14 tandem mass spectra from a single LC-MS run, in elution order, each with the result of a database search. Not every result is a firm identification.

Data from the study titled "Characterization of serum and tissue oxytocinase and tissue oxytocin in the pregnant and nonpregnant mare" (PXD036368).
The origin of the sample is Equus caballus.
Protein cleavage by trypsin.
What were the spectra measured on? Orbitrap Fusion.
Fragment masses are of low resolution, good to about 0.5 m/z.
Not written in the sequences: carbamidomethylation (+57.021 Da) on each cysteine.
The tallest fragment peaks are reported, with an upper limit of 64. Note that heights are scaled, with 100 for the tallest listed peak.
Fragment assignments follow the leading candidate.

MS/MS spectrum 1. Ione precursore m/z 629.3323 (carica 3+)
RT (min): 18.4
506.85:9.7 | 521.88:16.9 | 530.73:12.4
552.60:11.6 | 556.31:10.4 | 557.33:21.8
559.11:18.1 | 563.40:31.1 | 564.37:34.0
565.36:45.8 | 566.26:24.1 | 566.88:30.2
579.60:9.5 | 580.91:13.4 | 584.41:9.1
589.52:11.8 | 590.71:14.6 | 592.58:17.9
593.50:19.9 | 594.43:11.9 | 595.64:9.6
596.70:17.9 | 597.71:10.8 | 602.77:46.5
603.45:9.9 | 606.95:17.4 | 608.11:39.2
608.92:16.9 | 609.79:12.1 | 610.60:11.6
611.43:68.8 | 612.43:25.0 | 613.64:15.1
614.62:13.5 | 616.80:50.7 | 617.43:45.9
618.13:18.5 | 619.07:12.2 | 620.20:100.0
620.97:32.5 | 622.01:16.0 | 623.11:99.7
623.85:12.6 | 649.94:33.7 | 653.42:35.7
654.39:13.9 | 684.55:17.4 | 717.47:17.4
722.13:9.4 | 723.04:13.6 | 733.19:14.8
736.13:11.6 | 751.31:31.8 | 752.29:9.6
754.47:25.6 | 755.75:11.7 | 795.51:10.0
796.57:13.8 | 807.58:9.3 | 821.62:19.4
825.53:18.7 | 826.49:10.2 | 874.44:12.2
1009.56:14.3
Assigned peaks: 556.31 y6, 653.42 y7, 754.47 y8, 825.53 y9, 874.44 b8, 530.73 b10++, 616.80 b12++, 821.62 b17++, 623.11 prec-H2O+++, 654.39 y7 M+1, 826.49 y9 M+1
Candidate: VNHEPEPASVATPGAALPK selected as M+1
ID confidence: 85%
Close rivals: another sequence or form (15%)
Modifications: none; Formula: C83H133N23O27; Backbone bonds with an ion: 6 of 18; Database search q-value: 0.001; Protein: Myc box-dependent-interacting protein 1 (BIN1, A0A3Q2KPL5)

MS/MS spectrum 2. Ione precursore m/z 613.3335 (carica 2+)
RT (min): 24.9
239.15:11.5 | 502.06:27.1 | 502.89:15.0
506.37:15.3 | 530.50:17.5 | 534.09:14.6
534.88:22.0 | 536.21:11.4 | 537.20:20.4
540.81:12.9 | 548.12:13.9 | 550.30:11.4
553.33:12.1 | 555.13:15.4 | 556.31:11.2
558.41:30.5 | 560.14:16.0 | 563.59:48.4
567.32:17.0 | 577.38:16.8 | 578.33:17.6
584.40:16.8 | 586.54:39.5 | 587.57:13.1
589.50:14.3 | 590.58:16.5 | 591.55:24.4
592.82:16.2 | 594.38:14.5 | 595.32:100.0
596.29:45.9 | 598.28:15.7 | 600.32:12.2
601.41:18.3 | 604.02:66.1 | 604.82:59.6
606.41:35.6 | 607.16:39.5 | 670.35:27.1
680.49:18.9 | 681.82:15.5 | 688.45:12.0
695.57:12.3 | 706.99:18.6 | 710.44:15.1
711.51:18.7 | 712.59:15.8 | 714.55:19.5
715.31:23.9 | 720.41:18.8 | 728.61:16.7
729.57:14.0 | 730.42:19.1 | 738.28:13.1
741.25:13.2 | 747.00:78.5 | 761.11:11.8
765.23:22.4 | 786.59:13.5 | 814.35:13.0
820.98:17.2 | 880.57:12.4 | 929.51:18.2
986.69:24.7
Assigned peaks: 670.35 y6, 814.35 y8, 929.51 y9, 563.59 y11++, 555.13 b6, 765.23 b8, 880.57 b9, 537.20 b6-H2O, 604.02 prec-H2O++
Candidate: VPVDGSPIDIGR selected as M+1
ID confidence: 98%
Modifications: none; Formula: C53H89N15O18; Backbone bonds with an ion: 6 of 11; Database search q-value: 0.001; Protein: Cation-independent mannose-6-phosphate receptor (IGF2R, F6VWA8)

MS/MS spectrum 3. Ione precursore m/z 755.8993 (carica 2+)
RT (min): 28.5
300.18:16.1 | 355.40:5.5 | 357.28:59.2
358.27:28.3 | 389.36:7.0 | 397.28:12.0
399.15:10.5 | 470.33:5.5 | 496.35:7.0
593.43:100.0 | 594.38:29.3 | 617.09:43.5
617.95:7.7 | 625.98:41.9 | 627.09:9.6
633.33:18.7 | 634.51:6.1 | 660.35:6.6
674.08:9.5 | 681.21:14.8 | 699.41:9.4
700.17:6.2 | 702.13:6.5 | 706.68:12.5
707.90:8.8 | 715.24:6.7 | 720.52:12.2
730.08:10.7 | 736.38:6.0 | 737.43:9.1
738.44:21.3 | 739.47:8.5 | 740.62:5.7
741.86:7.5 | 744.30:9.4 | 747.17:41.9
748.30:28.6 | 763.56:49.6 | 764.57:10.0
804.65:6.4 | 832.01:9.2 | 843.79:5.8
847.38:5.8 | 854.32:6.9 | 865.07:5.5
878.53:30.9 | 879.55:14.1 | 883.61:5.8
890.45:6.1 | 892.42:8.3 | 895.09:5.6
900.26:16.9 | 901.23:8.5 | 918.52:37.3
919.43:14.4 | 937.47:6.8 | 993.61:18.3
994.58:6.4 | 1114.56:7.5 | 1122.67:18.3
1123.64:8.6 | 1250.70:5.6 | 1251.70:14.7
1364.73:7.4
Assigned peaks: 397.28 y3, 496.35 y4, 593.43 y5, 706.68 y6, 763.56 y7, 878.53 y8, 993.61 y9, 1122.67 y10, 1250.70 y11, 625.98 y11++, 699.41 y12++, 389.36 b3, 633.33 b5, 918.52 b8, 1114.56 b10, 1251.70 b11, 1364.73 b12, 617.09 y11-H2O++, 890.45 a8, 747.17 prec-H2O++, 594.38 y5 M+1, 634.51 b5 M+1, 764.57 y7 M+1, 879.55 y8 M+1, 919.43 b8 M+1, 994.58 y9 M+1, 1123.64 y10 M+1
Candidate: LFQEDN(+0.98)GIPVHLK
ID confidence: 99%
Modifications: deamidation on N6; Formula: C69H107N17O21; Backbone bonds with an ion: 12 of 12; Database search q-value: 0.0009; Protein: Cytochrome c oxidase subunit 7A2, mitochondrial (COX7A2, A0A9L0RJM5)

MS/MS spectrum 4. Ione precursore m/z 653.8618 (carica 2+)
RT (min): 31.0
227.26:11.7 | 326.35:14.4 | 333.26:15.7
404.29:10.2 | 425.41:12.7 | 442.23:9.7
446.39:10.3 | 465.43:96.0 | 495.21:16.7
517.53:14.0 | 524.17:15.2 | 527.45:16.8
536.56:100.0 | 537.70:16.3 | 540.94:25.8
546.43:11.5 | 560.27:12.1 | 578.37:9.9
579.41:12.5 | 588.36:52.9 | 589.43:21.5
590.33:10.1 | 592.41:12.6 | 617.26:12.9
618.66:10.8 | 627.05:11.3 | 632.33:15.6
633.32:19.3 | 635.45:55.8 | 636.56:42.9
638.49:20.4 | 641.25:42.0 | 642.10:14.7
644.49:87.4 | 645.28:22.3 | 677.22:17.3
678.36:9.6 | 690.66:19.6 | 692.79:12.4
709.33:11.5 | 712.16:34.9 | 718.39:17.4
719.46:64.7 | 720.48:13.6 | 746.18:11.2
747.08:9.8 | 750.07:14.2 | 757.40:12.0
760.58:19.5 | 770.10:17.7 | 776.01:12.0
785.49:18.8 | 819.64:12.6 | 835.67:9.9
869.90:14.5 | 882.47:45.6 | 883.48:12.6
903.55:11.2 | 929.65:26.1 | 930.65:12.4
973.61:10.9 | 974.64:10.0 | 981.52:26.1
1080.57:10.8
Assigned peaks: 333.26 y3, 446.39 y4, 588.36 y6, 760.58 y8, 536.56 y11++, 546.43 b5, 718.39 b7, 973.61 b10, 644.49 prec-H2O++, 589.43 y6 M+1
Candidate: FSPLTTAAALGTR selected as M+1
ID confidence: 99%
Modifications: none; Formula: C58H96N16O18; Backbone bonds with an ion: 5 of 12; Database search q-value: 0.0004; Protein: Pyridoxal-dependent decarboxylase domain-containing protein 1 (PDXDC1, A0A3Q2LMA8)

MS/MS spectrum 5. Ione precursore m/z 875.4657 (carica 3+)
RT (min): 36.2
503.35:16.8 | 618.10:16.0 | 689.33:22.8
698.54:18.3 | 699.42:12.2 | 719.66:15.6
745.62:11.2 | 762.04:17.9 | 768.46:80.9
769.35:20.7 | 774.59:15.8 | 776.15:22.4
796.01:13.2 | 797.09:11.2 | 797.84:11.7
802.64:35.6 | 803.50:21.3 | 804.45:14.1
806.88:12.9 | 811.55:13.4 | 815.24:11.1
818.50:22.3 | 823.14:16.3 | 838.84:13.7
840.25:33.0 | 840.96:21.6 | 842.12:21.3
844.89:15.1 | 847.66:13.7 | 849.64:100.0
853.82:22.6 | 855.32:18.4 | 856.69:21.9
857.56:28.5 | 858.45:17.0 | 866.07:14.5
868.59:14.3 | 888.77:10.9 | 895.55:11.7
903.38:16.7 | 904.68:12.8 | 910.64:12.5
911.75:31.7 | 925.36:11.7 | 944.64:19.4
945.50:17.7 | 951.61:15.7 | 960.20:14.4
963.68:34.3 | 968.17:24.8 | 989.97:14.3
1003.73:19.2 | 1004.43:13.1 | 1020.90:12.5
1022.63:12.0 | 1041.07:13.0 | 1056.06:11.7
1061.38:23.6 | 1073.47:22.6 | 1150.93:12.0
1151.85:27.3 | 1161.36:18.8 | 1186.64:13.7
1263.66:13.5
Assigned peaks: 503.35 y4, 689.33 y6, 802.64 y7, 944.64 y9, 1073.47 y10, 1186.64 y11, 963.68 y19++, 698.54 b6, 868.59 b8, 719.66 b14++, 776.15 b15++, 840.25 b16++, 911.75 b18++, 968.17 b19++, 1003.73 b20++, 1061.38 b21++, 1161.36 b23++, 803.50 y7 M+1
Candidate: LRAEIDGLKGQNAALEAAIADAEQR selected as M+1
ID confidence: 90%
Modifications: none; Formula: C110H187N35O39; Backbone bonds with an ion: 10 of 24; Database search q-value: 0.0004; Protein: Keratin, type II cytoskeletal 8 (KRT8, A0A5F5PVN6)

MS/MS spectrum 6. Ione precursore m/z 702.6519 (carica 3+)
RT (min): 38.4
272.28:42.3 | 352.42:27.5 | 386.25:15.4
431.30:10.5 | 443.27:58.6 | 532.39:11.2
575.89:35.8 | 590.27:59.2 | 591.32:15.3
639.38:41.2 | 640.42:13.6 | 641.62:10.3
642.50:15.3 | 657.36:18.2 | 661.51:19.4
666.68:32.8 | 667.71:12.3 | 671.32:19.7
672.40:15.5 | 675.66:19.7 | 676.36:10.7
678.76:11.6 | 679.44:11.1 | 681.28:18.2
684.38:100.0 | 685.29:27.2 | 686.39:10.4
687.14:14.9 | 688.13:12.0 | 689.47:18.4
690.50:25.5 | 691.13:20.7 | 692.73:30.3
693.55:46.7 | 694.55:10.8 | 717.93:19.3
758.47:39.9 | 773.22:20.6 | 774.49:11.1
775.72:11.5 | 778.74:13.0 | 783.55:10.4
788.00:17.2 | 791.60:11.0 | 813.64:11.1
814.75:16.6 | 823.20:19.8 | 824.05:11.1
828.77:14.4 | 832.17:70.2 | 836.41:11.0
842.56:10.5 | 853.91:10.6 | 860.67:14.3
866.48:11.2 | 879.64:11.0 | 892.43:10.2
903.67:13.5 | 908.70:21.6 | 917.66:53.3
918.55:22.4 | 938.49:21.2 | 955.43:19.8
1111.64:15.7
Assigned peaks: 272.28 y2, 386.25 y3, 443.27 y4, 590.27 y5, 352.42 y6++, 774.49 y7, 431.30 y8++, 532.39 y10++, 575.89 y11++, 689.47 y13++, 717.93 y14++, 791.60 y15++, 671.32 b5, 955.43 b8, 666.68 b12++, 758.47 b14++, 832.17 b15++, 860.67 b16++, 917.66 b17++, 692.73 b13-H2O++, 591.32 y5 M+1
Candidate: FFDNFGNLSSDSAIM(+15.99)GNPR selected as M+1
ID confidence: 99%
Modifications: oxidation on M15; Formula: C91H133N25O31S; Backbone bonds with an ion: 12 of 18; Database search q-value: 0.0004; Protein: Globin B2 (GLNB2, A0A1K0FUK6)

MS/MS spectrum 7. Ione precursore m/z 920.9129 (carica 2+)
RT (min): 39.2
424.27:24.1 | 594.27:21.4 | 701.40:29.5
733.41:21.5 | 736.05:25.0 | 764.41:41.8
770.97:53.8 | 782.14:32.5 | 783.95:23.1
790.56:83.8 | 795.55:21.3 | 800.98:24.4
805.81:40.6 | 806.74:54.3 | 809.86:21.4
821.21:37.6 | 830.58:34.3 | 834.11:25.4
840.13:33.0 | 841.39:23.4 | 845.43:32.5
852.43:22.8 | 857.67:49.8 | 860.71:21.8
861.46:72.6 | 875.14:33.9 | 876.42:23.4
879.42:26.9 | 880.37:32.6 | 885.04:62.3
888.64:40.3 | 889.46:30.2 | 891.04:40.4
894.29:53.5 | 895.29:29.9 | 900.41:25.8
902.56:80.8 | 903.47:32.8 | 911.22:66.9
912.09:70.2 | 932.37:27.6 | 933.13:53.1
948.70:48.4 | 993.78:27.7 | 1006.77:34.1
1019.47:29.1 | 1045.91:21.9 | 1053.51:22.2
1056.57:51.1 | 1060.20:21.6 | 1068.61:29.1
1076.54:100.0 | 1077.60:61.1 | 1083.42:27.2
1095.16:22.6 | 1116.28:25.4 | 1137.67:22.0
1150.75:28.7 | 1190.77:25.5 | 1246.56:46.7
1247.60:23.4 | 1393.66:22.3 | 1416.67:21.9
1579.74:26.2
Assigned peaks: 424.27 y3, 701.40 y5, 861.46 y6, 932.37 y7, 1019.47 y8, 1076.54 y9, 1246.56 y11, 1393.66 y12, 790.56 y13++, 594.27 b4, 764.41 b6, 1416.67 b12, 1579.74 y13 or b13, 911.22 prec-H2O++, 1077.60 y9 M+1, 1247.60 y11 M+1
Candidate: FLWM(+15.99)GLGSACNYYNK selected as M+1
ID confidence: 99%
Modifications: oxidation on M4; Formula: C84H118N20O23S2; Backbone bonds with an ion: 9 of 14; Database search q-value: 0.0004; Protein: Aromatase (CYP19A1, O46512)

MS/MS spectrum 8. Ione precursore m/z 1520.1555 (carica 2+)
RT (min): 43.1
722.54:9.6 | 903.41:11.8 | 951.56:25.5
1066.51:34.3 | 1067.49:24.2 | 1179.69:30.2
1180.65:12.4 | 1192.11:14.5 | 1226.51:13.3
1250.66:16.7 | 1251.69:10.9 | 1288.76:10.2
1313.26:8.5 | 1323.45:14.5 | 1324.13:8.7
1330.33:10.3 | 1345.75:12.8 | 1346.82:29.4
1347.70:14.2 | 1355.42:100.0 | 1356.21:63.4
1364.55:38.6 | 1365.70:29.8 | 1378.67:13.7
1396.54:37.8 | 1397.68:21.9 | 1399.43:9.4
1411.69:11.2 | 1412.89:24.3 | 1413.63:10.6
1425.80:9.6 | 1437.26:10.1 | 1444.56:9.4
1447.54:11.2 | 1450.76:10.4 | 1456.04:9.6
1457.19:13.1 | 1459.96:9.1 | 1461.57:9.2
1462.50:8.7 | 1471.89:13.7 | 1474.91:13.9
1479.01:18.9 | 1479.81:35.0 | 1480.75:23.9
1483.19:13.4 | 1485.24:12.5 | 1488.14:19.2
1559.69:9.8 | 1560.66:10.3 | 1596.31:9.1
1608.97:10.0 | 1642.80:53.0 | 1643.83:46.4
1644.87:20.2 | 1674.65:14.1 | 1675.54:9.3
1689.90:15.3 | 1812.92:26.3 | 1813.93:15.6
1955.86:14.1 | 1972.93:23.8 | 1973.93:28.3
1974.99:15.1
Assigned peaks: 722.54 y6, 951.56 y8, 1179.69 y10, 1250.66 y11, 1364.55 y12, 1479.81 y13, 1642.80 y14, 1812.92 y16, 1355.42 y23++, 1412.89 y24++, 903.41 b8, 1226.51 b10, 1396.54 b12, 1559.69 b13, 1674.65 b14, 1378.67 b12-H2O, 1955.86 b17-NH3, 1066.51 y9 or b9, 1972.93 y17 or b17, 1180.65 y10 M+1, 1251.69 y11 M+1, 1365.70 y12 M+1, 1397.68 b12 M+1, 1480.75 y13 M+1, 1560.66 b13 M+1, 1643.83 y14 M+1, 1675.54 b14 M+1, 1813.93 y16 M+1
Candidate: TLDPDDM(+15.99)VYCGIYDNALDNDNYNLAK selected as M+1
ID confidence: 85%
Close rivals: TLDP(+15.99)DDMVYCGIYDNALDNDNYNLAK selected as M+1 (10%)
Modifications: oxidation on M7; Formula: C129H192N32O49S2; Backbone bonds with an ion: 11 of 25; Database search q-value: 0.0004; Protein: Glycogen debranching enzyme (AGL, A8BQB4)

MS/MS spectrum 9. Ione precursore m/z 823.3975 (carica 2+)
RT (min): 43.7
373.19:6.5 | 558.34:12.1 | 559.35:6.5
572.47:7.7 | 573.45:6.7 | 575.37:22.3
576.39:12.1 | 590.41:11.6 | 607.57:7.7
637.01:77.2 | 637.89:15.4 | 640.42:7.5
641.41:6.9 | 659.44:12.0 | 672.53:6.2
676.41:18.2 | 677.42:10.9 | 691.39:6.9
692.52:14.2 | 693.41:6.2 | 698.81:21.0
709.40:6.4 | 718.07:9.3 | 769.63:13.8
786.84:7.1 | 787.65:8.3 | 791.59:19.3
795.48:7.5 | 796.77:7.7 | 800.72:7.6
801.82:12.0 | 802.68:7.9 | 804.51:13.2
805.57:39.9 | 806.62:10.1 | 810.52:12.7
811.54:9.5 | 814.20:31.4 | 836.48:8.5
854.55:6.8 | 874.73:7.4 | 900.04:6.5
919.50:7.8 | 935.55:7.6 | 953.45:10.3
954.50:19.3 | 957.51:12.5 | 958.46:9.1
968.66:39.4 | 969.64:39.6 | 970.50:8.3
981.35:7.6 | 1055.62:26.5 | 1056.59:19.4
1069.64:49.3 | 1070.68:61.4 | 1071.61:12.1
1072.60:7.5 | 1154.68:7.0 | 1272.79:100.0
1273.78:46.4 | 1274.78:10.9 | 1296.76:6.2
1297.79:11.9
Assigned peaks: 709.40 y7, 810.52 y8, 957.51 y9, 659.44 y12++, 590.41 b6, 836.48 b8, 691.39 y7-H2O, 572.47 b6-H2O, 672.53 b7-NH3, 919.50 b9-H2O, 814.20 prec-H2O++, 958.46 y9 M+1
Candidate: GGDVNFVFTGFSVN(+0.98)GK
ID confidence: 45%
Close rivals: another sequence or form (55%)

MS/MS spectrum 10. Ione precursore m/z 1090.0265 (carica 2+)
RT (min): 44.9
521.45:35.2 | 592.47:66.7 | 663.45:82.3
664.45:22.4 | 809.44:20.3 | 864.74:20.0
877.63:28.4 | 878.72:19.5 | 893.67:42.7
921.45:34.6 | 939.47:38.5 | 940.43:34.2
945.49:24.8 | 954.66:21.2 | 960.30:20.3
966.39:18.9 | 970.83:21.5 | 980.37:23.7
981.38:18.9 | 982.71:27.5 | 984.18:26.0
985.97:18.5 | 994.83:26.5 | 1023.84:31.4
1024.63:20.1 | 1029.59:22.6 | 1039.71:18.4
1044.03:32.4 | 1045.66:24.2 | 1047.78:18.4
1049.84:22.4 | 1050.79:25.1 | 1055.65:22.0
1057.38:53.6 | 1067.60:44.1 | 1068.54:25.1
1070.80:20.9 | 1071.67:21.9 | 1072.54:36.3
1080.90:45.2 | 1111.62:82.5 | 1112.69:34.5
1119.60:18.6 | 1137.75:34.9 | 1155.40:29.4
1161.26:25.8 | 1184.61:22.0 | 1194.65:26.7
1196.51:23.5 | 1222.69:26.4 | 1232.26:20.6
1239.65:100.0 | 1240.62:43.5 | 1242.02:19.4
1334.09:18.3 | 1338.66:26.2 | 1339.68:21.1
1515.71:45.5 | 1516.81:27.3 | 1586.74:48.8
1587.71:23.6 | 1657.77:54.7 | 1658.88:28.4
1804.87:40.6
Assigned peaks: 521.45 y4, 592.47 y5, 663.45 y6, 877.63 y8, 1111.62 y10, 1239.65 y11, 1338.66 y12, 982.71 y17++, 939.47 b8, 1067.60 b9, 1515.71 b13, 1586.74 b14, 1657.77 b15, 1804.87 b16, 1222.69 y11-NH3, 921.45 b8-H2O, 1080.90 prec-H2O++, 664.45 y6 M+1, 878.72 y8 M+1, 1068.54 b9 M+1, 1112.69 y10 M+1, 1240.62 y11 M+1, 1339.68 y12 M+1, 1516.81 b13 M+1, 1587.71 b14 M+1, 1658.88 b15 M+1
Candidate: ITAFEDYVQSM(+15.99)DVAAFNKI selected as M+1
ID confidence: 99%
Modifications: oxidation on M11; Formula: C98H148N22O32S; Backbone bonds with an ion: 9 of 18; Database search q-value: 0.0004; Protein: Eukaryotic translation elongation factor 1 beta 2 (EEF1B2, F6X756)

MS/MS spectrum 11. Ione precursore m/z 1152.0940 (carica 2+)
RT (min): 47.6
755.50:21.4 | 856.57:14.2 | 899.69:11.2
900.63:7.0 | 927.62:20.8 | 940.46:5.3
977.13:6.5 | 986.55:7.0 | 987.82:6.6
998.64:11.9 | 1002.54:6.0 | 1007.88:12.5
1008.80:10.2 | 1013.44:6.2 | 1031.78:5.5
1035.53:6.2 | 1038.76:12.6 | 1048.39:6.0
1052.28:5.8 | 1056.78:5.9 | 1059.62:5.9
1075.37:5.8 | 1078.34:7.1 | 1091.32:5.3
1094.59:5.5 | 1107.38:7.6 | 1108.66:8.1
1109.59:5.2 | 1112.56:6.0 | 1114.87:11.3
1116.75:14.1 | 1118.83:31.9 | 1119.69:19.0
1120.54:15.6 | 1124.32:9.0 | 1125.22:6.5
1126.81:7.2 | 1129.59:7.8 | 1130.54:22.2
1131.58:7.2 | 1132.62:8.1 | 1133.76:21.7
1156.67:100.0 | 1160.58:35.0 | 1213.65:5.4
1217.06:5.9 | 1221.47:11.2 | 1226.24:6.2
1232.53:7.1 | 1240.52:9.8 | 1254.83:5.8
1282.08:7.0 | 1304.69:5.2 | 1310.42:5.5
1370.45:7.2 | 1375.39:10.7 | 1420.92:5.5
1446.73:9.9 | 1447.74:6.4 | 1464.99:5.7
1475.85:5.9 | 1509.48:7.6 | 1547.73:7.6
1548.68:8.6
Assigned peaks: 755.50 y6, 856.57 y7, 927.62 y8, 998.64 y9, 1126.81 y10, 1304.69 b11, 1446.73 b13, 1547.73 b14, 1108.66 y10-H2O, 1035.53 a9, 1447.74 b13 M+1, 1548.68 b14 M+1
Candidate: GLTWLM(+15.99)EDTLQAATPLQIER selected as M+1
ID confidence: 75%
Close rivals: another sequence or form (25%)

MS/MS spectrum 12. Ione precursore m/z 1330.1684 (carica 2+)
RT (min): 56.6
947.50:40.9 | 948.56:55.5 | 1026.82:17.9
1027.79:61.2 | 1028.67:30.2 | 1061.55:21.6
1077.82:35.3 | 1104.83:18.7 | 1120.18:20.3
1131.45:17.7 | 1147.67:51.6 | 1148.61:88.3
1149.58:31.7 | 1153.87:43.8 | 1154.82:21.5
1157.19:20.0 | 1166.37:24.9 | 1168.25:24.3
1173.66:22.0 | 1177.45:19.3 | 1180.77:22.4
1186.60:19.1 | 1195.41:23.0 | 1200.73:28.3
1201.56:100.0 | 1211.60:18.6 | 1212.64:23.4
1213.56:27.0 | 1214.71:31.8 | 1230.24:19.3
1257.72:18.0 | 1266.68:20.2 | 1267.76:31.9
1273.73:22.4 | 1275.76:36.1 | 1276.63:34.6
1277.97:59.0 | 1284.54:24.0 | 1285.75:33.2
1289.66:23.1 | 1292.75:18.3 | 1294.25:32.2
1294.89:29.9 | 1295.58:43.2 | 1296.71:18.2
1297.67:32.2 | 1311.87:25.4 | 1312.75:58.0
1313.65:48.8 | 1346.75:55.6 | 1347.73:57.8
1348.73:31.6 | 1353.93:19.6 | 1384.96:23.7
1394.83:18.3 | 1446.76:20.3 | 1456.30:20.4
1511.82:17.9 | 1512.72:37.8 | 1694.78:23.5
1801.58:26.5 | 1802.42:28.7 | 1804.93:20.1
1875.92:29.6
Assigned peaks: 947.50 y8, 1147.67 y10, 1275.76 y11, 1346.75 y12, 1804.93 y16, 1875.92 y17, 1294.89 y23++, 1214.71 b11, 1512.72 b14, 1257.72 y11-H2O, 1694.78 b16-H2O, 1186.60 a11, 1276.63 y11 M+1, 1347.73 y12 M+1
Candidate: AFAFVTFADDQ(+0.98)VAQSLCGEDLIIK
ID confidence: 35%
Close rivals: AFAFVTFADDQVAQSLCGEDLIIK selected as M+1 (35%); AFAFVTFADDQVAQ(+0.98)SLCGEDLIIK (15%); another sequence or form (15%)
Protein: TAR DNA-binding protein 43 (TARDBP, F6WAU6)

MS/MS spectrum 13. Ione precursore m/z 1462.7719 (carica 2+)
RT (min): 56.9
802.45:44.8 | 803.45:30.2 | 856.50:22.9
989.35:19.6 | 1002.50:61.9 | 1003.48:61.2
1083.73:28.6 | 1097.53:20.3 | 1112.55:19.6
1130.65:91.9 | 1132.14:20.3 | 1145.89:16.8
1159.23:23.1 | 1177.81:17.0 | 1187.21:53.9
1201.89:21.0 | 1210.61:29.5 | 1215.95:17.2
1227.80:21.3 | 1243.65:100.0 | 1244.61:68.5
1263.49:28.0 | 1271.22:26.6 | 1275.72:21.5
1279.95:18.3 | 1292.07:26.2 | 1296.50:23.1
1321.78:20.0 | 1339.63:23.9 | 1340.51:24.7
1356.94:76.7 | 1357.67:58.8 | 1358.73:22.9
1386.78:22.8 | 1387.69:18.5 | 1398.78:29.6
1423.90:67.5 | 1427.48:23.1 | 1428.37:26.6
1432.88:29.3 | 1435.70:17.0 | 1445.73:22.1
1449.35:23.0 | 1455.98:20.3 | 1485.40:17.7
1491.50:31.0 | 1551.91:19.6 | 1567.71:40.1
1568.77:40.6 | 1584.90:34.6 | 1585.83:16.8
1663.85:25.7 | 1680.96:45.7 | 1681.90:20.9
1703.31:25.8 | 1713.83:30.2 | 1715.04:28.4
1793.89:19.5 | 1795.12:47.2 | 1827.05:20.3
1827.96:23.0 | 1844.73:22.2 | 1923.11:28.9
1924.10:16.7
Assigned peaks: 802.45 y7, 1002.50 y9, 1130.65 y10, 1243.65 y11, 1356.94 y12, 1455.98 y13, 1584.90 y14, 1713.83 y15, 1827.05 y16, 1097.53 b10, 1210.61 b11, 1339.63 b12, 1567.71 b14, 1680.96 b15, 1793.89 b16, 1112.55 y10-H2O, 1321.78 b12-H2O, 1663.85 b15-NH3, 803.45 y7 M+1, 1244.61 y11 M+1, 1340.51 b12 M+1, 1568.77 b14 M+1, 1585.83 y14 M+1, 1681.90 b15 M+1, 1827.96 y16 M+1
Candidate: KLEDQLQGGQIEEVILQAENELSLAR selected as M+1
ID confidence: 90%
Modifications: none; Formula: C125H211N35O45; Backbone bonds with an ion: 9 of 25; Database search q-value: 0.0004; Protein: NADH dehydrogenase [ubiquinone] 1 alpha subcomplex subunit 5 (K9KEN6)

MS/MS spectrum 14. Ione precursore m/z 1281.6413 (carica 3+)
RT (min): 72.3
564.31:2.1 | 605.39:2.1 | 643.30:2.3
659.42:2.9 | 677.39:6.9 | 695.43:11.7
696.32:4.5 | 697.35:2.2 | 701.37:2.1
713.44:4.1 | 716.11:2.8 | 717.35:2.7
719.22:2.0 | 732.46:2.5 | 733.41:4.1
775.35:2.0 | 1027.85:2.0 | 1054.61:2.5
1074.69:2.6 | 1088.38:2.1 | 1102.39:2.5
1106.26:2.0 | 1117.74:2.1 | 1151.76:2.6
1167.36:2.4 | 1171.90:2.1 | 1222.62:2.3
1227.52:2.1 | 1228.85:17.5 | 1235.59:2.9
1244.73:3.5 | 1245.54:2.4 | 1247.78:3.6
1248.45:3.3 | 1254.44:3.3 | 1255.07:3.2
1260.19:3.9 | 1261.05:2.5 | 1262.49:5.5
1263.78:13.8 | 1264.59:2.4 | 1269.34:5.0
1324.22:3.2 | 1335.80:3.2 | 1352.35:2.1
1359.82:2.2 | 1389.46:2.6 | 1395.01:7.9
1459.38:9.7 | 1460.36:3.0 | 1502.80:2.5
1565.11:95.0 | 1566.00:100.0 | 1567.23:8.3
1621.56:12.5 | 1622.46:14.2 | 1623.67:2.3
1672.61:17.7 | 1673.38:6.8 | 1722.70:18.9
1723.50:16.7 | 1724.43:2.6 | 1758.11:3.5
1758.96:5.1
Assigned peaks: 1502.80 y13, 1117.74 y20++, 1565.11 y30++, 1621.56 y31++, 1722.70 y33++, 1758.11 y34++, 713.44 b8, 695.43 b8-H2O or y12++
Candidate: TGPAATTLPDGAAAEALVESSEVTVIGFFKDVESDFAK selected as M+2
ID confidence: 90%
Modifications: none; Formula: C171H266N40O60; Backbone bonds with an ion: 6 of 37; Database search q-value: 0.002; Protein: Protein disulfide-isomerase (P4HB, A0A9L0RNA6)